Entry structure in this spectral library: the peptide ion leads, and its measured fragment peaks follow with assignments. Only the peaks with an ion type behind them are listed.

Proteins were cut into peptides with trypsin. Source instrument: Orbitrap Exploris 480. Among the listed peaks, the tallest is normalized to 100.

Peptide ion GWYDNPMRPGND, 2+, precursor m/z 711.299
136.076 50.05 = Y immonium
159.092 14.09 = W immonium
216.113 45.48 = a2
244.108 81.10 = b2
248.089 7.03 = y2
269.125 6.74 = int(PGN)
279.098 9.36 = int(YD)
385.137 10.49 = y4-NH3
385.201 5.70 = int(PMR)
402.162 42.77 = y4
541.233 4.02 = y5-NH3
558.262 12.13 = y5
689.307 6.67 = y6
786.355 100.00 = y7
883.374 8.18 = y8-NH3
900.399 49.39 = y8
992.434 6.81 = a8
1015.422 51.76 = y9
1020.426 20.57 = b8
1178.490 36.08 = y10
Estimated confidence: 0.99

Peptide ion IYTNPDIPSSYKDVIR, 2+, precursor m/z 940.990
136.076 9.49 = Y immonium
175.118 5.11 = y1
212.103 3.03 = int(NP)
213.087 11.12 = int(PD)
216.098 11.77 = int(TN)
249.160 18.09 = a2
277.155 16.44 = b2
326.171 8.19 = int(PDI)
327.127 4.21 = int(NPD)
360.193 5.55 = b3-H2O
378.202 5.38 = b3
387.270 4.84 = y3
440.214 5.18 = int(NPDI)
474.243 3.37 = b4-H2O
492.248 4.12 = b4
532.794 7.31 = y9^2
589.331 3.94 = y10^2
687.307 4.82 = b6-NH3
695.375 16.67 = y12^2
704.316 5.93 = b6
752.393 3.55 = y13^2
817.416 3.90 = b7
967.528 5.00 = y8
1064.572 100.00 = y9
1177.655 10.96 = y10
1292.698 6.69 = y11
1389.736 34.74 = y12
1604.827 5.50 = y14
Estimated confidence: 0.99